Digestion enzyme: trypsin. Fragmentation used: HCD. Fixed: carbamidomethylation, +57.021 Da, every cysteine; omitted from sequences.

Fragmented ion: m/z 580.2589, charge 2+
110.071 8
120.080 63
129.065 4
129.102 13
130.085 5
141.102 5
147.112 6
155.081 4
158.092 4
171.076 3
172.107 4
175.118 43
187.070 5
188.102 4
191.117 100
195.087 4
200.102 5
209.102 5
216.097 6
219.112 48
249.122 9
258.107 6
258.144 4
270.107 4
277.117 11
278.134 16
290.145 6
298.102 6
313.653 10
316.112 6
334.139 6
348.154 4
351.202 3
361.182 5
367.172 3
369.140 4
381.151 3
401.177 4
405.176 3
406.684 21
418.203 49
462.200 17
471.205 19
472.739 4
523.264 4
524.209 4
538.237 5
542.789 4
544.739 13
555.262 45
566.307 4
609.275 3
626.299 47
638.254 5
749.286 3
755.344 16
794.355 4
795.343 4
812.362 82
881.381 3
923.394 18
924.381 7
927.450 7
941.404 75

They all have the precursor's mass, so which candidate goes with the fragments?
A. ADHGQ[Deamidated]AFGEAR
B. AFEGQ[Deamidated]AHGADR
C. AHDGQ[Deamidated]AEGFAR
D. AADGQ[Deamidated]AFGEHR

B: AFEGQ[Deamidated]AHGADR.

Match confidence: secure
Peak assignments: a_2 at 191.117, y_8 at 812.362, y_9 at 941.404, imm. F at 120.080, y_4 at 418.203, b_2 at 219.112, y_6 at 626.299, y_5 at 555.262, y_1 at 175.118, y_8^2 at 406.684, y_9^2 at 471.205, y_9-18 at 923.394, y_9-18^2 at 462.200, y_5^2 at 278.134, y_7 at 755.344, y_10^2 at 544.739, internal FE at 277.117, y_6^2 at 313.653, internal FE-28 at 249.122, imm. H at 110.071, y_9-17 at 924.381, internal EGQ[Deamidated]-18 at 298.102, internal EGQ[Deamidated] at 316.112, internal FEG at 334.139, internal GQ[Deamidated]A at 258.107, y_2 at 290.145, internal AH at 209.102, y_3 at 361.182, internal EG at 187.070, y_5-17 at 538.237, b_3 at 348.154, y_1-17 at 158.092, y_8-17 at 795.343, y_8-18 at 794.355, internal GA at 129.065, y_4-17 at 401.177, internal HG at 195.087, b_4 at 405.176, internal HGAD at 381.151, y_6-17 at 609.275